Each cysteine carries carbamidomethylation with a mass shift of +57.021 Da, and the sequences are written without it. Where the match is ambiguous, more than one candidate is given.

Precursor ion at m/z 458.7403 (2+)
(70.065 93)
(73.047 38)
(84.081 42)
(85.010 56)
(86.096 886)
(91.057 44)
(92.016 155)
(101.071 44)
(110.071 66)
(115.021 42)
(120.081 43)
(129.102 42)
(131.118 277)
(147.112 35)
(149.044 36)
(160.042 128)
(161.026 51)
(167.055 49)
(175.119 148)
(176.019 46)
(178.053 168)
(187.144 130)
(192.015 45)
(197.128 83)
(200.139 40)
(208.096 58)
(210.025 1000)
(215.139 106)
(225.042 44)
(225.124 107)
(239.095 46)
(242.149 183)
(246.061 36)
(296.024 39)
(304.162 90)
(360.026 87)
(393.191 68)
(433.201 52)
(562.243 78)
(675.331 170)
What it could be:
#1 LQLEEER (prob. 40%)
#2 IQIEEER (prob. 40%)
#3 IQELEER (prob. 15%)
What each peak is (best match):
175.119	y_1
304.162	y_2
433.201	y_3
562.243	y_4
675.331	y_5
242.149	b_2
393.191	y_6-H2O(2+)
225.124	b_2-NH3
86.096	immonium L/I
101.071	immonium Q

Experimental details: Sample species: Mus musculus. Sample details: strain: C57BL/6J; material: testis; time: 8 weeks of age; extract: calmodulin immunoprecipitation eluate. Digestion of the proteins employed trypsin. Note that the instrument was Q Exactive HF. Processing: isotope clusters collapsed and converted to charge 1; other peaks left as measured.